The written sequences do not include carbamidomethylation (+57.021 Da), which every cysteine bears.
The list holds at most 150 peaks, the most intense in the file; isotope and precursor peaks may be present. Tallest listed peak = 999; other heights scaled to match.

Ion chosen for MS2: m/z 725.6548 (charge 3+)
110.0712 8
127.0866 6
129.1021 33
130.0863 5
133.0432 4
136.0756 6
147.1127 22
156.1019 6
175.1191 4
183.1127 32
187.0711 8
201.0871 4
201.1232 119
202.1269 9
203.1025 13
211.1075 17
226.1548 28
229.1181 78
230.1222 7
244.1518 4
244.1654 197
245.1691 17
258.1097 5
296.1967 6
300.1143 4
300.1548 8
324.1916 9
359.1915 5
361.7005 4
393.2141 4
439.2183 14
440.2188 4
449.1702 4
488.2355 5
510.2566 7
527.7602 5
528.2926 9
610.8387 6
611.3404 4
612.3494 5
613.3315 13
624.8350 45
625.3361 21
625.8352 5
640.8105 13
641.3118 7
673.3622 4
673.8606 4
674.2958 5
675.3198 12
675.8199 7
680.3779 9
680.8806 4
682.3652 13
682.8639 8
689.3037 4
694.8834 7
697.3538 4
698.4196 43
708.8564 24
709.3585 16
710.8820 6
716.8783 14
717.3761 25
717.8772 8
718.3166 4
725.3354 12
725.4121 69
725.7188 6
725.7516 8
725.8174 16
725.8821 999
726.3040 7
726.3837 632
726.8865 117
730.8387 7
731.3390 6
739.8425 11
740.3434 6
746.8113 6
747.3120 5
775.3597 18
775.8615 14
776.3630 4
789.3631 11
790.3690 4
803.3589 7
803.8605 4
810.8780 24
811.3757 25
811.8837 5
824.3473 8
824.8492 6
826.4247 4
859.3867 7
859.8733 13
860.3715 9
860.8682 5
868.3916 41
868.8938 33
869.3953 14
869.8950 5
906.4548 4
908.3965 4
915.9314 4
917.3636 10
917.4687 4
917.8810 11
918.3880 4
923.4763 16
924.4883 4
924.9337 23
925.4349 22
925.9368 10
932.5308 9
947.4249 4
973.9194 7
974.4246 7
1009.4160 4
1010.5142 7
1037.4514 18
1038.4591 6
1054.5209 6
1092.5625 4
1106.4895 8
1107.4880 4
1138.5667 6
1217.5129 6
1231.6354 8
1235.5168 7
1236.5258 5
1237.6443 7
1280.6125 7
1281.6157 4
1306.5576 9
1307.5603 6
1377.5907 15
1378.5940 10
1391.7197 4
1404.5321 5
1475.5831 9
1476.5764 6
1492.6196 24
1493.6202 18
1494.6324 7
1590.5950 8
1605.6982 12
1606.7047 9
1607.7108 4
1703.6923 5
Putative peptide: EVIDAAES[Phospho]PEHKATEEDPK
Confidence: firm, 99%
Modified residues: phosphorylation on S8; Formula: C88H140N23O39P; Calculated monoisotopic mass: 2173.9416 Da; Precursor mass error: +0.4 ppm; Bonds covered: 12 of 18; Protein's organism: Bos taurus; Neutral mass: 2173.943 Da
Interpreted peaks: y1 147.1127, y2 244.1654, y3 359.1915, y4 488.2355, y6 718.3166, y7 789.3631, y8 917.4687, y9 1054.5209, y9++ 527.7602, y11 1280.6125, y11++ 640.8105, y14++ 824.3473, y15++ 859.8733, y17++ 973.9194, b2 229.1181, y1-H2O 129.1021, y1-NH3 130.0863, y2-H2O 226.1548, y12-H3PO4++ 675.3198, y13-H3PO4++ 739.8425, y14-H3PO4++ 775.3597, y15-H3PO4++ 810.8780, y16-H3PO4++ 868.3916, y17-H3PO4++ 924.9337, b2-H2O 211.1075, b3-H2O 324.1916, b4-H2O 439.2183, b5-H2O 510.2566, a2 201.1232, int. DA 187.0711, int. AE 201.0871, int. DAA 258.1097, int. IDA 300.1548, Imm-H 110.0712, a2 iso1 202.1269, b2 iso1 230.1222, y2 iso1 245.1691, b4-H2O iso1 440.2188, y11++ iso1 641.3118, y12-H3PO4++ iso1 675.8199, y13-H3PO4++ iso1 740.3434, y14-H3PO4++ iso1 775.8615, y14-H3PO4++ iso2 776.3630, y7 iso1 790.3690, y15-H3PO4++ iso1 811.3757, y15-H3PO4++ iso2 811.8837, y14++ iso1 824.8492, y15++ iso1 860.3715, y15++ iso2 860.8682, y16-H3PO4++ iso1 868.8938, y16-H3PO4++ iso2 869.3953, y16-H3PO4++ iso3 869.8950, y17-H3PO4++ iso1 925.4349, y17-H3PO4++ iso2 925.9368, y17++ iso1 974.4246, y11 iso1 1281.6157

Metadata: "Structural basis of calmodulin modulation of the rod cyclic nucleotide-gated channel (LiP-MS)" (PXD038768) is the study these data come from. Sample origin: Bos taurus. Conditions of this sample: material: rod outer segment membranes. Cleavage enzyme: trypsin. Fragmentation by HCD; spectra measured on Orbitrap Exploris 480.